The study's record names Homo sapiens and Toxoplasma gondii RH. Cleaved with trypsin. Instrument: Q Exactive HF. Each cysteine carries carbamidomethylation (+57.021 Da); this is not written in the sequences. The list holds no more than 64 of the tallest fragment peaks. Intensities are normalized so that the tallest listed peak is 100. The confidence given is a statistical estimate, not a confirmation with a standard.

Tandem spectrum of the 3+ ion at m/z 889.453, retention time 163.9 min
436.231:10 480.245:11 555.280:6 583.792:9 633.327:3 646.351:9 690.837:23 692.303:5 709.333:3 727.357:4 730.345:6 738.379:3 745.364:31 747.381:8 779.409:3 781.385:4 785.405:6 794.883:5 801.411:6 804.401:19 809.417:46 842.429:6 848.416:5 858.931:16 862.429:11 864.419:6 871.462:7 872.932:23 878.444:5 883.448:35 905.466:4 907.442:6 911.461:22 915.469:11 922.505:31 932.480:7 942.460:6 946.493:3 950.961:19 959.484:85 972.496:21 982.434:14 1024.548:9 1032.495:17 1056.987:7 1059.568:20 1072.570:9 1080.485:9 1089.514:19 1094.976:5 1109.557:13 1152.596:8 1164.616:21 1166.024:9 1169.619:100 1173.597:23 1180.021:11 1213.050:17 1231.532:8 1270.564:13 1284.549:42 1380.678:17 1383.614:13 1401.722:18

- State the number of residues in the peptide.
  It has 25 residues.

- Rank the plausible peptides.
    RGPAFTN[Deamidated]GLGHGVDLNHIYGETLAR: 95%

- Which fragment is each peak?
  809.417 y7
883.448 p-H2O 3+
745.364 b7
922.505 y8
690.837 b14 2+
872.932 b17 2+
1173.597 y10
972.496 b10
1059.568 y9
804.401 b16 2+
1401.722 y12
1380.678 b14
1109.557 b11
915.469 b9
646.351 y6
583.792 b12 2+
747.381 b15 2+
555.280 b11 2+
864.419 b17-NH3 2+
905.466 y8-NH3
727.357 b7-H2O
779.409 y14 2+
738.379 b15-H2O 2+
633.327 b13 2+

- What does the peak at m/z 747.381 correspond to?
  m/z 747.381 is b15 2+: the first 15 residues (RGPAFTNGLGHGVDL), charge 2+.